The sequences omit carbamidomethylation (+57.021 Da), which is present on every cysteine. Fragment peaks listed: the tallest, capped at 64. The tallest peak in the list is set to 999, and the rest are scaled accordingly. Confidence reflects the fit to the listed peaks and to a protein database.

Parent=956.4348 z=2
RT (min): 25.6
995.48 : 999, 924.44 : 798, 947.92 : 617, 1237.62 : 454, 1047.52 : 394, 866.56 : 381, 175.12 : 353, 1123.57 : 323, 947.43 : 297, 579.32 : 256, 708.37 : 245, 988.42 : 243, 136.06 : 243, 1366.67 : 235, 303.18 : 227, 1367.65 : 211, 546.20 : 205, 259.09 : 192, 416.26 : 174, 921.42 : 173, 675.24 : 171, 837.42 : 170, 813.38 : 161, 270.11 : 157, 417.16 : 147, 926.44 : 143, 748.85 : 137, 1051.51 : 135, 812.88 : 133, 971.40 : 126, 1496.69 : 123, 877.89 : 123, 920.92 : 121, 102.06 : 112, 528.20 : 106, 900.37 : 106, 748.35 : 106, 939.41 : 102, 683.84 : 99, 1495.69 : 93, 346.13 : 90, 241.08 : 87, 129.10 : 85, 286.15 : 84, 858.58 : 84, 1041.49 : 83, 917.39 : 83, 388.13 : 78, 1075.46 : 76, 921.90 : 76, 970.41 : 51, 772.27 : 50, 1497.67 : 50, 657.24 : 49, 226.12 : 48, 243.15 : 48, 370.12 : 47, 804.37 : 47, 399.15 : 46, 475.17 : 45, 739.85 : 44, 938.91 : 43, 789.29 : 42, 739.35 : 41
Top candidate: ASEEEENKASEEYIQR
Posterior probability: 0.99
Modified residues: none
Formula: C78H122N22O34
Precursor error: +3.0 ppm
Cleavages seen: 14 of 15
Organism: Homo sapiens
Measured neutral mass: 1910.855 Da
Stretches of unproven order: S2-E3
Matched peaks: 175.12 [y(1)] | 303.18 [y(2)] | 416.26 [y(3)] | 579.32 [y(4)] | 708.37 [y(5)] | 837.42 [y(6)] | 924.44 [y(7)] | 995.48 [y(8)] | 1123.57 [y(9)] | 1237.62 [y(10)] | 1366.67 [y(11)] | 683.84 [y(11)^2+] | 1495.69 [y(12)] | 748.35 [y(12)^2+] | 812.88 [y(13)^2+] | 920.92 [y(15)^2+] | 417.16 [b(4)] | 546.20 [b(5)] | 789.29 [b(7)] | 917.39 [b(8)] | 988.42 [b(9)] | 1075.46 [b(10)] | 286.15 [y(2)-NH3] | 739.35 [y(12)-H2O^2+] | 739.85 [y(12)-NH3^2+] | 804.37 [y(13)-NH3^2+] | 270.11 [b(3)-H2O] | 399.15 [b(4)-H2O] | 528.20 [b(5)-H2O] | 657.24 [b(6)-H2O] | 772.27 [b(7)-NH3] | 900.37 [b(8)-NH3] | 970.41 [b(9)-H2O] | 971.40 [b(9)-NH3] | 947.43 [prec-H2O^2+] | 947.92 [prec-NH3^2+] | 241.08 [internal EE-H2O] | 243.15 [internal NK] | 259.09 [internal EE] | 346.13 [internal SEE] | 370.12 [internal EEE-H2O] | 388.13 [internal EEE] | 475.17 [internal SEEE] | 102.06 [Imm-E] | 748.85 [y(12)^2+ 13C] | 813.38 [y(13)^2+ 13C] | 921.42 [y(15)^2+ 13C] | 1496.69 [y(12) 13C]

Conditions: This one is from Homo sapiens. Enzymatic digestion was performed using trypsin. Fragmentation technique: HCD.